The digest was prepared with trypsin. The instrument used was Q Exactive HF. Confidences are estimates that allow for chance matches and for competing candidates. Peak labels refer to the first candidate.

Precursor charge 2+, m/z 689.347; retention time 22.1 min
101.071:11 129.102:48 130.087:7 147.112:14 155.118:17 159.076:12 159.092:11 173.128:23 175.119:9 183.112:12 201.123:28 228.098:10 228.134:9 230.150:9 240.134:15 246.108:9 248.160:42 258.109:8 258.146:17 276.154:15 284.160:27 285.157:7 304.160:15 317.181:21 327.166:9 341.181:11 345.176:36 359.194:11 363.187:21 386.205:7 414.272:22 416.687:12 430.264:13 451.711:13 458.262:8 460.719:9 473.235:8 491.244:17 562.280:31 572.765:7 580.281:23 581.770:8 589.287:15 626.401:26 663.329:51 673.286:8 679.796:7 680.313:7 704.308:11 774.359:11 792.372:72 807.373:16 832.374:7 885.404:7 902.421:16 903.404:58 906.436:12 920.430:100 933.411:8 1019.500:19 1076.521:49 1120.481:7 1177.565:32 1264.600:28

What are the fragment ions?
147.112,y1
248.160,y2
363.187,y3
491.244,y4
562.280,y5
663.329,y6
792.372,y7
920.430,y8
460.719,y8^2+
1019.500,y9
1076.521,y10
1177.565,y11
589.287,y11^2+
1264.600,y12
201.123,b2
359.194,b4
458.262,b5
129.102,y1-H2O
130.087,y1-NH3
230.150,y2-H2O
345.176,y3-H2O
473.235,y4-H2O
774.359,y7-H2O
902.421,y8-H2O
903.404,y8-NH3
451.711,y8-H2O^2+
580.281,y11-H2O^2+
183.112,b2-H2O
284.160,b3-H2O
341.181,b4-H2O
173.128,a2
430.264,a5
159.076,internal TG
228.098,internal STG-H2O
228.134,internal VQ
240.134,internal TGV-H2O
246.108,internal STG
258.109,internal QE
258.146,internal TGV
285.157,internal GVQ
386.205,internal TGVQ
101.071,Q immonium

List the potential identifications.
ISTGVQETAQDTK [near certain]
Probable second peptide in the scan: GSAHDHVQTTQVSDESLKE, 3+, precursor 689.99. Ions: y2 276.154, b7 704.308, y7 807.373, b8 832.374, y8 906.436, b9 933.411